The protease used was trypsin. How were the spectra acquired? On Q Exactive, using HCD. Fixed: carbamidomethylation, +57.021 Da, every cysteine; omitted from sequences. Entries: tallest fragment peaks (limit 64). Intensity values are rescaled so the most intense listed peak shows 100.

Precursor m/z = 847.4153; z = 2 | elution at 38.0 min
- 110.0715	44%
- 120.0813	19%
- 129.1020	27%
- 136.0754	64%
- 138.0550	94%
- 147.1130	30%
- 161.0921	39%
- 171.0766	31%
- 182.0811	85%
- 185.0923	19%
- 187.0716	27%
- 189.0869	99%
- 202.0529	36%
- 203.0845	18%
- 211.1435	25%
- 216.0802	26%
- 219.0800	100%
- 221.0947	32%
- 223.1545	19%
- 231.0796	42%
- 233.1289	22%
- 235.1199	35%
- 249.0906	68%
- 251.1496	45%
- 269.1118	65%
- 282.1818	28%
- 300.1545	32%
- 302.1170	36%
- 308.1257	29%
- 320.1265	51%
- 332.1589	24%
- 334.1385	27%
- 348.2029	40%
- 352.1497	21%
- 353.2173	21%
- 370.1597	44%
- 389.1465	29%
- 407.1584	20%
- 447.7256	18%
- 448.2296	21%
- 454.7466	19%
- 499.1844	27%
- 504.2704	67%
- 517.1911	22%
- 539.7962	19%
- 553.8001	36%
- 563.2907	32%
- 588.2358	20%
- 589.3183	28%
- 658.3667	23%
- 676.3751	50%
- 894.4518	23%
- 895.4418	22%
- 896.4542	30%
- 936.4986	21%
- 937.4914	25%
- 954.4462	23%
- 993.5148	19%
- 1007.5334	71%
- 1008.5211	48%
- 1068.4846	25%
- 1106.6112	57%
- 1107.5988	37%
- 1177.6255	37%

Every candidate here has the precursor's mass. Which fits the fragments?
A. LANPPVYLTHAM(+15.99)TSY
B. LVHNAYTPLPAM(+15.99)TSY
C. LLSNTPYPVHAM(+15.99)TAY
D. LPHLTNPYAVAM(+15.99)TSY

LPHLTNPYAVAM(+15.99)TSY, labeled D. How many b and y ions does each candidate match? 9 for A, 10 for B, 2 for C and 15 for D.

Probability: 99%
Fragment assignments:
  110.0715 imm H
  136.0754 imm Y
  182.0811 y(1)
  211.1435 b(2)
  269.1118 y(2)
  302.1170 int(AM(+15.99)T-H2O)
  320.1265 int(AM(+15.99)T)
  332.1589 int(PYA)
  348.2029 b(3)
  352.1497 y(3)-H2O
  370.1597 y(3)
  407.1584 int(AM(+15.99)TS)
  499.1844 y(4)-H2O
  504.2704 b(9)++
  517.1911 y(4)
  553.8001 b(10)++
  563.2907 int(PHLTN)
  588.2358 y(5)
  589.3183 b(11)++
  658.3667 b(6)-H2O
  676.3751 b(6)
  936.4986 b(8)
  1007.5334 b(9)
  1106.6112 b(10)
  1177.6255 b(11)